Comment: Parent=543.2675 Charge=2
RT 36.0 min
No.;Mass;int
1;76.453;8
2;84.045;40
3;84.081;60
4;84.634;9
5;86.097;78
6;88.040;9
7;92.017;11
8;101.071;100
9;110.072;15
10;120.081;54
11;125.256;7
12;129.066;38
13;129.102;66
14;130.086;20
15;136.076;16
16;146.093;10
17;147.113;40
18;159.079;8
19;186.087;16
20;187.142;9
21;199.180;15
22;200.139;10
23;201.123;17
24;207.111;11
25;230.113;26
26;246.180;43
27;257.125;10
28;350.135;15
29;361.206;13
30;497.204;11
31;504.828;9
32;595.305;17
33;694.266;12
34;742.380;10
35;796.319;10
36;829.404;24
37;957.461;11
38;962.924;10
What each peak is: 147.113 is y1 +K; 246.180 is y2 +V; 361.206 is y3 +D; 595.305 is y5 +SF; 742.380 is y6 +F; 829.404 is y7 +S; 957.461 is y8 +Q; 129.066 is b2 +AG; 257.125 is b3 +Q; 129.102 is y1-H2O; 130.086 is y1-NH3; 101.071 is a2; 186.087 is GQ internal; 350.135 is SFD internal; 497.204 is FSFD internal; 84.045 is imm. Q-NH3; 84.081 is imm. K-NH3; 88.040 is imm. D; 120.081 is imm. F
Leading candidate: AGQSFSFDVK [99%]
Share of listed intensity explained: 67%
Bond coverage: 7 of 9
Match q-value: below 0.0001
Organism: Diaphorina citri
Measured neutral mass: 1084.520 Da
Order not shown by the fragments: A1-G2, S6-F7

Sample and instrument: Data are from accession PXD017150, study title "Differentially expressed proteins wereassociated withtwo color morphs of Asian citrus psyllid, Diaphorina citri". Sample source (organism): Diaphorina citri. Protein cleavage by trypsin. Instrument of acquisition: Q Exactive.